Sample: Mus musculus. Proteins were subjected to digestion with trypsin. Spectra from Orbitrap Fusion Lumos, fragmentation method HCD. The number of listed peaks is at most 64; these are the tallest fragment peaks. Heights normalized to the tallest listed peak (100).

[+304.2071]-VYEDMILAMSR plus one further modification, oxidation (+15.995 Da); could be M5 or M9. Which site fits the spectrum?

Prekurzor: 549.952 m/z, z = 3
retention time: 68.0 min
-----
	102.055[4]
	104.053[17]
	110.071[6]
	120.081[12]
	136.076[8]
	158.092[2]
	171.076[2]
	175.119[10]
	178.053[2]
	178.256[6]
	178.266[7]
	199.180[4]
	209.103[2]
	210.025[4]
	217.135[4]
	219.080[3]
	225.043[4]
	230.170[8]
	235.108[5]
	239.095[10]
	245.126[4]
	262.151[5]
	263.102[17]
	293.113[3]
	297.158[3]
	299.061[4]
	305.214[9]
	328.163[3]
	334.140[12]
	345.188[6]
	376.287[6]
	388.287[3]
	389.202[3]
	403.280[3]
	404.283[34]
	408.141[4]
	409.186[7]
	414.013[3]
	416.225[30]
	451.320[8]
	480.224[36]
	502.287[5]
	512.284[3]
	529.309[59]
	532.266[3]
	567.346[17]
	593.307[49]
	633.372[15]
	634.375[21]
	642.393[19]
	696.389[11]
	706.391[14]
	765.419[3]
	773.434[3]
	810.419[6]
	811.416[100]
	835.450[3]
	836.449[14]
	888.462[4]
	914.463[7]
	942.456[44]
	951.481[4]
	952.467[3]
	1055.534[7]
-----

The location is M9: [+304.2071]-VYEDMILAM[+15.9949]SR. A fit to y4 at 480.224, y5 at 593.307 and b5 at 942.456 is obtained with M9 and not with M5.

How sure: firm
Peak assignments:
b4 811.42
y5-64 529.31
y5 593.31
b5 942.46
y4 480.22
b1 404.28
y4-64 416.23
y6-64 642.39
b2 567.35
imm M 104.05
y6 706.39
b3 696.39
y1 175.12
tag ion 305.21
imm Y 136.08
y3 409.19
a5 914.46
b6 1055.53
a1 376.29
y6-17^2 345.19
y2 262.15
y8-64 888.46
y2-17 245.13
int YED 408.14
imm E 102.06
y8 952.47
y7-64 773.43
int YE 293.11
int AM[+15.9949] 219.08
y5^2 297.16
y1-17 158.09